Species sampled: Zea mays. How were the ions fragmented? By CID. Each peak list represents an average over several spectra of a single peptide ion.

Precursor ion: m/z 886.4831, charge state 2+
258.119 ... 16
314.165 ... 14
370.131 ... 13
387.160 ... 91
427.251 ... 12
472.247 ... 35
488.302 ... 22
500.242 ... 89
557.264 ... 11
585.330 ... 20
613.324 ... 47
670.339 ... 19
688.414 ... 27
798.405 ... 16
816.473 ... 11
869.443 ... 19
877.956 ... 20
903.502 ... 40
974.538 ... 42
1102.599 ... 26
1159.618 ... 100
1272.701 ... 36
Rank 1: WAEIIGQASQSIDILK
Assignment confidence: 0.99
Modified residues: none
Calculated monoisotopic mass: 1770.9516 Da
Residues the ladder does not order: W1-A2, S11-I12, D13-K16
Peak assignments:
y11: 1159.618
b3: 387.160
b4: 500.242
b5: 613.324
y9: 974.538
y8: 903.502
y12: 1272.701
a4: 472.247
y6: 688.414
y10: 1102.599
y4: 488.302
parent-NH3^2: 877.956
a5: 585.330
b8: 869.443
b6: 670.339
b2: 258.119
b7: 798.405
int. AEI: 314.165
int. AEII: 427.251
y7: 816.473